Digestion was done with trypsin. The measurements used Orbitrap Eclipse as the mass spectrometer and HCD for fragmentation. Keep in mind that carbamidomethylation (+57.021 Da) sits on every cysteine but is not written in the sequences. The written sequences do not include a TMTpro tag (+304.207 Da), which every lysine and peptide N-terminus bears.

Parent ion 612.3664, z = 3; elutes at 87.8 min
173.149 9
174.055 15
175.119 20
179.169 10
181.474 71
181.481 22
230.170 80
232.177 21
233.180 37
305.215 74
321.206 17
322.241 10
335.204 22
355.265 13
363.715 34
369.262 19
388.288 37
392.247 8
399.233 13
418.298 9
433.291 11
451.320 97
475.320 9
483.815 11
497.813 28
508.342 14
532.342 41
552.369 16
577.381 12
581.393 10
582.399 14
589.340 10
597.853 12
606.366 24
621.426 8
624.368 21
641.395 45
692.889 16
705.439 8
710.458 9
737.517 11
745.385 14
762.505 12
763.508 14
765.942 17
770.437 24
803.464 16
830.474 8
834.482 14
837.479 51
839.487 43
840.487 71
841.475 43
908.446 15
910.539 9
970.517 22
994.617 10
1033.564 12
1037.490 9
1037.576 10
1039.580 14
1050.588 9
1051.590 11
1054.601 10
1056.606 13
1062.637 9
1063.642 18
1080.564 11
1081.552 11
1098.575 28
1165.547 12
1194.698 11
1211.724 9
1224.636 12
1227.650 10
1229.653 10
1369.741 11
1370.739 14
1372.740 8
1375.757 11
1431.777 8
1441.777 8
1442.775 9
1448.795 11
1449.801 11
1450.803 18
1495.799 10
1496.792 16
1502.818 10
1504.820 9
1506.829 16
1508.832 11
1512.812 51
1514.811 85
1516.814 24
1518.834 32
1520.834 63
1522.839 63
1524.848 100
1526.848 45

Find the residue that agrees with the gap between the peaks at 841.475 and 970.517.
The gap amounts to 129.042; the matching residue is glutamate (E) at residue mass 129.043.

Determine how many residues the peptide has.
A total of 7 residues.

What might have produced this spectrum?
KQEAEW(kyn)K
Estimated probability: 90%

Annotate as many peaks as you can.
305.215: tag ion, 369.262: b1²⁺, 433.291: b2²⁺, 451.320: y1, 497.813: b3²⁺, 589.340: b5-NH3²⁺, 597.853: b5²⁺, 606.366: parent-H2O³⁺, 624.368: y2-NH3, 641.395: y2, 692.889: b6²⁺, 737.517: b1, 770.437: y3, 841.475: y4, 970.517: y5, 994.617: b3, 1080.564: y6-H2O, 1081.552: y6-NH3, 1098.575: y6, 1194.698: b5

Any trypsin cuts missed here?
The enzyme failed to cut after K1, giving a count of 1.

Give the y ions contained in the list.
y1, y2, y3, y4, y5 and y6.

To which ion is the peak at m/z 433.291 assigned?
m/z: 433.291 | Ion: b2²⁺ | Description: the first 2 residues (KQ), charge 2+